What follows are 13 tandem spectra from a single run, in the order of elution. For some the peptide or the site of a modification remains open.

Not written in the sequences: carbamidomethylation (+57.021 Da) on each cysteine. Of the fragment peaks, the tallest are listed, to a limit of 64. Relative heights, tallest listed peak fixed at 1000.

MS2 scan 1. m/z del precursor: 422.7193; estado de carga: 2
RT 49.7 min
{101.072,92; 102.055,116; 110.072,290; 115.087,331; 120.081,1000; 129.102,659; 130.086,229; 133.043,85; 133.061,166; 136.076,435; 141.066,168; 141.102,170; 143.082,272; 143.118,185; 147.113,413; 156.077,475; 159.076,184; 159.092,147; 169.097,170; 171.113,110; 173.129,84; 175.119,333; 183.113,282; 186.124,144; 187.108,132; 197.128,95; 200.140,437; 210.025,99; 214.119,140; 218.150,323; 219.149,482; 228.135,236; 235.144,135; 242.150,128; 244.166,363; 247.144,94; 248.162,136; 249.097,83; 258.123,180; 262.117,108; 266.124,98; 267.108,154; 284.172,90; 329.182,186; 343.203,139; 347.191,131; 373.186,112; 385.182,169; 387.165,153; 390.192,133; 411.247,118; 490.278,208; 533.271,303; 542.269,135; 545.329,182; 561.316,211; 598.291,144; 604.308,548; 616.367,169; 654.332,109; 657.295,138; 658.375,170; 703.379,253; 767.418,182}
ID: VFNVTQH, uncertain
Ion assignments: 156.077 (y1), 385.182 (y3), 598.291 (y5), 373.186 (y6(2+)), 247.144 (b2), 266.124 (y2-H2O), 267.108 (y2-NH3), 219.149 (a2), 329.182 (int VTQ), 101.072 (Imm-Q), 110.072 (Imm-H), 120.081 (Imm-F)

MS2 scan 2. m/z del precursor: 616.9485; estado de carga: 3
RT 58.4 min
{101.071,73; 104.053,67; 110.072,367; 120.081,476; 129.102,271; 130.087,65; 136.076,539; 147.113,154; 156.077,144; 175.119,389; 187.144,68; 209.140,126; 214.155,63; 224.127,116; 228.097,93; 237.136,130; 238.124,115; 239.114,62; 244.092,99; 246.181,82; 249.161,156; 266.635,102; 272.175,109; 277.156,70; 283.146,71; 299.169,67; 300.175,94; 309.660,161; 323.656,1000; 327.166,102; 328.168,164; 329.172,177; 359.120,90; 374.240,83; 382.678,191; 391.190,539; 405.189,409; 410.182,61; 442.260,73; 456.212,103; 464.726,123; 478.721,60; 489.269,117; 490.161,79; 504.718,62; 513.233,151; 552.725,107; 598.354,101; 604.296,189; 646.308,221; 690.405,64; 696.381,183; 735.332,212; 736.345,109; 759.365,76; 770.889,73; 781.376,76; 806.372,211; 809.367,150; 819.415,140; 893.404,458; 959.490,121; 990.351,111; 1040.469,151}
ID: no peptide assigned

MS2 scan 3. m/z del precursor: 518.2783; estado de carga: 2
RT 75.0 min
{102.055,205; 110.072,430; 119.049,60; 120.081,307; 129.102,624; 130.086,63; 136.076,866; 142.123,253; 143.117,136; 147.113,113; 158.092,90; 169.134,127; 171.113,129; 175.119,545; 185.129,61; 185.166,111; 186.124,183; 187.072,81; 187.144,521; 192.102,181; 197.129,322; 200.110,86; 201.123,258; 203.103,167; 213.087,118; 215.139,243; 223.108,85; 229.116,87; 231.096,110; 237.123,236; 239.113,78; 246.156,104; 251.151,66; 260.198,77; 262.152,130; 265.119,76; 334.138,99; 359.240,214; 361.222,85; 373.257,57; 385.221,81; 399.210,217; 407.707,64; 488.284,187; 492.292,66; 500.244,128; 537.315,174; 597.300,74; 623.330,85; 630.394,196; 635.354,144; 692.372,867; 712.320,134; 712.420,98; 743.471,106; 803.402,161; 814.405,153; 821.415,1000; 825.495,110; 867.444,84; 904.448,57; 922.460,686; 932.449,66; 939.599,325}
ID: ITEGFELAR, secure
Chemical formula: C46H74N12O15
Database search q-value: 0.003
Ion assignments: 175.119 (y1), 246.156 (y2), 359.240 (y3), 488.284 (y4), 635.354 (y5), 692.372 (y6), 821.415 (y7), 922.460 (y8), 215.139 (b2), 158.092 (y1-NH3), 803.402 (y7-H2O), 904.448 (y8-H2O), 197.129 (b2-H2O), 187.144 (a2), 185.129 (int LA), 187.072 (int EG), 203.103 (int TE-CO), 213.087 (int TE-H2O), 231.096 (int TE), 334.138 (int EGF), 102.055 (Imm-E), 120.081 (Imm-F)

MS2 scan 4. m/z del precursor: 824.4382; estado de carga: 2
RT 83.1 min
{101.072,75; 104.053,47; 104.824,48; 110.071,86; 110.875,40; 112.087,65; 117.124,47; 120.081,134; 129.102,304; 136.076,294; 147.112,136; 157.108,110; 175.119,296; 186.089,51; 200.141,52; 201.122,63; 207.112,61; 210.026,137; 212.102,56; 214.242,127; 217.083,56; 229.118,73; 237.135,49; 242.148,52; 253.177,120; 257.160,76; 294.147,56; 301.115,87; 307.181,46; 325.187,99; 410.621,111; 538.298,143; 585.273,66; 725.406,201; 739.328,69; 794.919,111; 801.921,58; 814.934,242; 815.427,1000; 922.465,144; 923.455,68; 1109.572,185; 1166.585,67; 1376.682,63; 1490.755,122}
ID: RPNLMIPSAETYVR with an M+1 precursor, probable
Chemical formula: C72H119N21O21S
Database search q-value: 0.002
Ion assignments: 175.119 (y1), 538.298 (y4), 922.465 (y8), 1166.585 (y10), 1490.755 (y13), 725.406 (b6), 1109.572 (b10), 157.108 (y1-H2O), 257.160 (y2-NH3), 1376.682 (y12-NH3), 237.135 (b2-NH3), 814.934 (prec-H2O(2+)), 815.427 (prec-NH3(2+)), 212.102 (int PN), 325.187 (int PNL), 104.053 (Imm-M), 112.087 (Imm-R-NH3), 136.076 (Imm-Y)

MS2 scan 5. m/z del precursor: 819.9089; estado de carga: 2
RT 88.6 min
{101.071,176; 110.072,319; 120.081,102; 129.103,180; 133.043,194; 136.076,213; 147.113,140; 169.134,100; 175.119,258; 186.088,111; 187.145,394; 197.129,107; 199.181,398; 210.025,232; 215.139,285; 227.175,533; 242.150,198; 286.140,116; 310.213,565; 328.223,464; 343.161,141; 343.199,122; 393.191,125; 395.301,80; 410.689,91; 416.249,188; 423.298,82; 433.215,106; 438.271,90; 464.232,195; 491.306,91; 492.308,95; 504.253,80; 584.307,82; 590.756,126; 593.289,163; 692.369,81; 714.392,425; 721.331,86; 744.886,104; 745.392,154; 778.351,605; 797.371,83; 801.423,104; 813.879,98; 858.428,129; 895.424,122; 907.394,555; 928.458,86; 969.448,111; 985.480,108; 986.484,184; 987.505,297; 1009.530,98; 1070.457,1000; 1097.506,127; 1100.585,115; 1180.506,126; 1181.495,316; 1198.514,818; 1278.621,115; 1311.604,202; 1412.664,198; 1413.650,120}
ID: LLTIQYEGQEASMR, secure
Chemical formula: C70H115N19O24S
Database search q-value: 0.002
Ion assignments: 175.119 (y1), 393.191 (y3), 464.232 (y4), 721.331 (y6), 778.351 (y7), 907.394 (y8), 1070.457 (y9), 1198.514 (y10), 1311.604 (y11), 227.175 (b2), 328.223 (b3), 1180.506 (y10-H2O), 1181.495 (y10-NH3), 590.756 (y10-H2O(2+)), 310.213 (b3-H2O), 423.298 (b4-H2O), 199.181 (a2), 186.088 (int GQ), 187.145 (int LT-CO), 197.129 (int LT-H2O), 215.139 (int LT), 242.150 (int IQ), 343.199 (int TIQ), 101.071 (Imm-Q), 136.076 (Imm-Y)

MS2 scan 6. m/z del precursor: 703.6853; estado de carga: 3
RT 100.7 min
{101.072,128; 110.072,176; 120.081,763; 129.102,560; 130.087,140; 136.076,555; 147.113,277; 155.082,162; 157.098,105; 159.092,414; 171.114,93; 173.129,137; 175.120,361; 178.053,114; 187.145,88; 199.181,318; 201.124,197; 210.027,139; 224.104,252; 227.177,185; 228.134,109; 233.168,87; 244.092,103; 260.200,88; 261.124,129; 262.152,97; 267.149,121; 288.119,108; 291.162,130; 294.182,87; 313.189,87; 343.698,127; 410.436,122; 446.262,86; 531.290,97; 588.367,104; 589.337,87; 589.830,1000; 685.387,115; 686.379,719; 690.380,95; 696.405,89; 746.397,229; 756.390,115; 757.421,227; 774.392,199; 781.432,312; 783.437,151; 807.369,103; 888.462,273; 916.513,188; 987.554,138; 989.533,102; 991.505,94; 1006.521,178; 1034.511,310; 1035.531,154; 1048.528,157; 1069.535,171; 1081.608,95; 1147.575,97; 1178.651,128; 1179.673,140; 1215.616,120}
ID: RQTMVGTPYWMAPEVVSR with an M+1 precursor, probable
Chemical formula: C93H146N26O26S2
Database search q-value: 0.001
Ion assignments: 175.120 (y1), 262.152 (y2), 589.337 (y5), 686.379 (y6), 343.698 (y6(2+)), 757.421 (y7), 888.462 (y8), 774.392 (b7), 1034.511 (b9), 756.390 (b7-H2O), 746.397 (a7), 1006.521 (a9), 101.072 (Imm-Q), 136.076 (Imm-Y), 159.092 (Imm-W)

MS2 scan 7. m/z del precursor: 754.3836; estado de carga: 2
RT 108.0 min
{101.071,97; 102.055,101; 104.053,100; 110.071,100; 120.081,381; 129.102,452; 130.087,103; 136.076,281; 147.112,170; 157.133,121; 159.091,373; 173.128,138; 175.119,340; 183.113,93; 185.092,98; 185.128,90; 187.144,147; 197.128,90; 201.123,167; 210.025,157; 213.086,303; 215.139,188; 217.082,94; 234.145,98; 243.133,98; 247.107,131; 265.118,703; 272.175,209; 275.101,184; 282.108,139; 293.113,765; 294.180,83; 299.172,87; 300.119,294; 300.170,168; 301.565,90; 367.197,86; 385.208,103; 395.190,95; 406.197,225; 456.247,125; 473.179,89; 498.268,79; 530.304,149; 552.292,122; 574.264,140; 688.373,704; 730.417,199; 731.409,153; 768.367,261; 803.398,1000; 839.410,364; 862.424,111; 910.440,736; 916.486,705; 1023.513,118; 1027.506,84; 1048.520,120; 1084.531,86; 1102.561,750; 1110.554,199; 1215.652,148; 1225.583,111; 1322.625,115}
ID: EYIWIDGTGQGIR, secure
Chemical formula: C68H102N18O21
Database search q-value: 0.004
Ion assignments: 175.119 (y1), 530.304 (y5), 688.373 (y7), 803.398 (y8), 916.486 (y9), 1102.561 (y10), 1215.652 (y11), 293.113 (b2), 406.197 (b3), 275.101 (b2-H2O), 574.264 (b4-H2O), 102.055 (a1), 265.118 (a2), 272.175 (int IW-CO), 299.172 (int QGI), 300.170 (int IW), 101.071 (Imm-Q), 136.076 (Imm-Y), 159.091 (Imm-W)

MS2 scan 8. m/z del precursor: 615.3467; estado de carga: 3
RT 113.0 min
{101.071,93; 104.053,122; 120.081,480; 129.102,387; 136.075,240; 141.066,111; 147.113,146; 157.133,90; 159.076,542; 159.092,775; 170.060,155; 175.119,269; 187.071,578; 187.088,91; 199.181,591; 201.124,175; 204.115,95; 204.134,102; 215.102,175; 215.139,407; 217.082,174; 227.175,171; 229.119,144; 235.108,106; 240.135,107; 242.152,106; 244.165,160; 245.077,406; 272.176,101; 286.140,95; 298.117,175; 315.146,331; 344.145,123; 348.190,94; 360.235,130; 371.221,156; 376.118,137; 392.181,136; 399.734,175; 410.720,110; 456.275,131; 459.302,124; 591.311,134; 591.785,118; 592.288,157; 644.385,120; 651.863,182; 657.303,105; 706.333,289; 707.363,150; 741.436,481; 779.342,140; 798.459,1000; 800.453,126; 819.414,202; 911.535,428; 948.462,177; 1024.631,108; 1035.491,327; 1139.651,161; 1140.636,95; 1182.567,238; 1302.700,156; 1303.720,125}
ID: LLWQYDILGPGQVGKR with an M+1 precursor, secure
Chemical formula: C86H135N23O22
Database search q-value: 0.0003
Ion assignments: 175.119 (y1), 360.235 (y3), 459.302 (y4), 644.385 (y6), 741.436 (y7), 371.221 (y7(2+)), 798.459 (y8), 399.734 (y8(2+)), 911.535 (y9), 456.275 (y9(2+)), 1024.631 (y10), 1139.651 (y11), 1302.700 (y12), 651.863 (y12(2+)), 227.175 (b2), 819.414 (b6), 199.181 (a2), 392.181 (int YDI), 101.071 (Imm-Q), 136.075 (Imm-Y), 159.092 (Imm-W)

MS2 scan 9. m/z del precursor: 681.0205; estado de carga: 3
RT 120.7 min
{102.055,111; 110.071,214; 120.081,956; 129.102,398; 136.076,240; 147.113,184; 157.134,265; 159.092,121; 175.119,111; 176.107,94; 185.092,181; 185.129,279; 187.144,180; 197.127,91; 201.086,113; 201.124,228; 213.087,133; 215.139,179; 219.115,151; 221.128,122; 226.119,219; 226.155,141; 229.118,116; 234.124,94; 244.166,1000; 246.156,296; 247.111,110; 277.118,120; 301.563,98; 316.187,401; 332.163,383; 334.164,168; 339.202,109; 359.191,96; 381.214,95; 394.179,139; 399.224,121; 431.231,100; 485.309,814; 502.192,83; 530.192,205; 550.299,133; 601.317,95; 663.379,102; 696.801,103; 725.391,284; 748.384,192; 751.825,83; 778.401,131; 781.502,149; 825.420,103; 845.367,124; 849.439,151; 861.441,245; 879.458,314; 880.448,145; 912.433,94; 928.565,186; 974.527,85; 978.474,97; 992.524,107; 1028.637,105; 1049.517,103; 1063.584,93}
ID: VAVE[+14.0157]HLDTIAETFEIDPK, outside chance
Ion assignments: 147.113 (y1), 244.166 (y2), 359.191 (y3), 601.317 (y5), 748.384 (y6), 849.439 (y7), 978.474 (y8), 1049.517 (y9), 550.299 (b5), 663.379 (b6), 778.401 (b7), 879.458 (b8), 992.524 (b9), 1063.584 (b10), 129.102 (y1-H2O), 226.155 (y2-H2O), 861.441 (b8-H2O), 431.231 (b8-H2O(2+)), 974.527 (b9-H2O), 102.055 (Imm-E), 110.071 (Imm-H), 120.081 (Imm-F)

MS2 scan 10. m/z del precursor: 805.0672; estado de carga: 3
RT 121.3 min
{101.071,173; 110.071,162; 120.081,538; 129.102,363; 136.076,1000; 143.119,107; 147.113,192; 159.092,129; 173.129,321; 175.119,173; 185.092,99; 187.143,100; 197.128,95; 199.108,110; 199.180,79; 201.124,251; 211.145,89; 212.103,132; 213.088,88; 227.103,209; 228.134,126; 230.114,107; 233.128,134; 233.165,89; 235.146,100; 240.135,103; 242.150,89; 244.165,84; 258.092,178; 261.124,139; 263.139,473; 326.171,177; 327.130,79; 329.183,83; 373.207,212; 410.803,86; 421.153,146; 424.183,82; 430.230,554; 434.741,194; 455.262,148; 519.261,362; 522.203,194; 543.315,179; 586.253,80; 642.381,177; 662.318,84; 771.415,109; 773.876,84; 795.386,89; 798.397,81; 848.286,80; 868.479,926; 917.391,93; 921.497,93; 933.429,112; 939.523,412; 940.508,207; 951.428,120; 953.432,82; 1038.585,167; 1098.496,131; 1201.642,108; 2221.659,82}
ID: SLQTPCYTPYYVAPEVLGPEK with an M+1 precursor, secure
Chemical formula: C111H166N24O34S
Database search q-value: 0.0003
Ion assignments: 147.113 (y1), 373.207 (y3), 543.315 (y5), 642.381 (y6), 771.415 (y7), 868.479 (y8), 434.741 (y8(2+)), 939.523 (y9), 1038.585 (y10), 1201.642 (y11), 201.124 (b2), 329.183 (b3), 430.230 (b4), 951.428 (b8), 129.102 (y1-H2O), 921.497 (y9-H2O), 933.429 (b8-H2O), 173.129 (a2), 199.108 (int TP), 212.103 (int QT-H2O), 227.103 (int PE), 230.114 (int QT), 233.128 (int PY-CO), 235.146 (int YV-CO), 242.150 (int LQ), 258.092 (int PC), 261.124 (int PY), 263.139 (int YV), 326.171 (int PEV), 421.153 (int PCY), 522.203 (int TPCY), 101.071 (Imm-Q), 136.076 (Imm-Y)

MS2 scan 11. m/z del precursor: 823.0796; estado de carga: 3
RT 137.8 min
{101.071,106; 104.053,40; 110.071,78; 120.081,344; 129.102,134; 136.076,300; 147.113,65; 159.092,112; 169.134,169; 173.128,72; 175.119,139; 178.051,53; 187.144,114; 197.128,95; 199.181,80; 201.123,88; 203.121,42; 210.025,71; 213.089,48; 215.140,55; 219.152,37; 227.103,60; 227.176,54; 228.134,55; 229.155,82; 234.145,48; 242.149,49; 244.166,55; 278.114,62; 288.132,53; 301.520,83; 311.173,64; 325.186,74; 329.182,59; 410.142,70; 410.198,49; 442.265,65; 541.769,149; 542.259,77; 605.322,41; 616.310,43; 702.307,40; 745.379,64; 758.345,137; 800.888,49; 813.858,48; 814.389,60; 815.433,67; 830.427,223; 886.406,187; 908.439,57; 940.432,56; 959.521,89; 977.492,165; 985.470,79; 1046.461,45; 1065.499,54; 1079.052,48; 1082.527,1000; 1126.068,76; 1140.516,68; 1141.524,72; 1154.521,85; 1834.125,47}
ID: ISQLSTDYYSLIPVQGYAYER with an M+1 precursor, secure
Chemical formula: C113H168N26O36
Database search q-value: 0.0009
Ion assignments: 175.119 (y1), 758.345 (y6), 886.406 (y7), 985.470 (y8), 1082.527 (y9), 541.769 (y9(2+)), 201.123 (b2), 329.182 (b3), 442.265 (b4), 745.379 (b7), 908.439 (b8), 1065.499 (y9-NH3), 311.173 (b3-H2O), 1140.516 (b10-H2O), 173.128 (a2), 169.134 (int PV-CO), 197.128 (int PV), 199.181 (int LI-CO), 227.176 (int LI), 228.134 (int VQ), 242.149 (int QL), 325.186 (int PVQ), 616.310 (int PVQGYA), 101.071 (Imm-Q), 136.076 (Imm-Y), 1141.524 (b10-H2O iso1)

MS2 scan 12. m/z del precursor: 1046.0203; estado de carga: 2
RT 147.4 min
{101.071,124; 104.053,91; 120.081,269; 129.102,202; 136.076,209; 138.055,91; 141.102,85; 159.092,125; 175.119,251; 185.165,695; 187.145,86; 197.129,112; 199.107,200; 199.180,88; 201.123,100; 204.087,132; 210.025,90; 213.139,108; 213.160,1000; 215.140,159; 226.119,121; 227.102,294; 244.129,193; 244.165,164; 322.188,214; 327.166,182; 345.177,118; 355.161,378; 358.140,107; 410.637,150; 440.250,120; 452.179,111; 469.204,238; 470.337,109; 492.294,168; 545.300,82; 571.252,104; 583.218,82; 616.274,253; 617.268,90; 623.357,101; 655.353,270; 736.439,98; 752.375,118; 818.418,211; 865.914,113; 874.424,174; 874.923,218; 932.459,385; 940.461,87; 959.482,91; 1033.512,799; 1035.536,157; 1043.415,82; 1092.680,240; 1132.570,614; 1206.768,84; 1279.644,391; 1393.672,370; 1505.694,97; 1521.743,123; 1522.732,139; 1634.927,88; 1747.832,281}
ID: VIVPEQN[+0.9840]FETNYYGIFR with an M+1 precursor, uncertain; VIVPEQNFETNYYGIFR with an M+2 precursor, outside chance; VIVPEQ[+0.9840]NFETNYYGIFR with an M+1 precursor, outside chance
The 1 Da shift has two readings: isotope or deamidation.
Ion assignments, assuming the first: 175.119 (y1), 322.188 (y2), 492.294 (y4), 655.353 (y5), 818.418 (y6), 932.459 (y7), 1033.512 (y8), 213.160 (b2), 185.165 (a2), 355.161 (int PEQ), 101.071 (Imm-Q), 120.081 (Imm-F), 136.076 (Imm-Y)

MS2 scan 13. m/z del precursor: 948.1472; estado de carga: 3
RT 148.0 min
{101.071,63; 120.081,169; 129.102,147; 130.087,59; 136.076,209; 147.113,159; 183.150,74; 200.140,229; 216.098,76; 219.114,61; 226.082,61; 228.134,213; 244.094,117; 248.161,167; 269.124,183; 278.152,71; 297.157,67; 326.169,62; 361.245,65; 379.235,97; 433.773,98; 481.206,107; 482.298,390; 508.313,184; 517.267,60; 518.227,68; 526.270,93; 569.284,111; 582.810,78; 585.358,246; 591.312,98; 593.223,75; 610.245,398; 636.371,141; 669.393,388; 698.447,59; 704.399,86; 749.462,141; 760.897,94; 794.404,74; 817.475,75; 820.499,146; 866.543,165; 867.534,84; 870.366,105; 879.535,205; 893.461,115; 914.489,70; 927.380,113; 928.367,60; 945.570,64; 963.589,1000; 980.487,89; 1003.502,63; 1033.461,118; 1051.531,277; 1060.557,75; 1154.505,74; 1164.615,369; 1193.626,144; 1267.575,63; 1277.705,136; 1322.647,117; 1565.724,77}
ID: AFVNHPQVSALLNEEDEEALQFLTK, secure
Chemical formula: C127H196N32O42
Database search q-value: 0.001
Ion assignments: 147.113 (y1), 248.161 (y2), 361.245 (y3), 508.313 (y4), 636.371 (y5), 749.462 (y6), 820.499 (y7), 1322.647 (y11), 1565.724 (y13), 219.114 (b2), 569.284 (b5), 794.404 (b7), 893.461 (b8), 980.487 (b9), 1051.531 (b10), 526.270 (b10(2+)), 1164.615 (b11), 582.810 (b11(2+)), 1277.705 (b12), 760.897 (b14(2+)), 129.102 (y1-H2O), 130.087 (y1-NH3), 1060.557 (y9-H2O), 517.267 (b10-H2O(2+)), 101.071 (Imm-Q), 120.081 (Imm-F)

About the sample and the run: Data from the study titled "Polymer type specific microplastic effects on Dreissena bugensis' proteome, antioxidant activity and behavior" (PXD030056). Biological source: Dreissena rostriformis bugensis. Sample details: material: digestive gland. The enzyme used for digestion was trypsin. Data were collected on Q Exactive HF-X.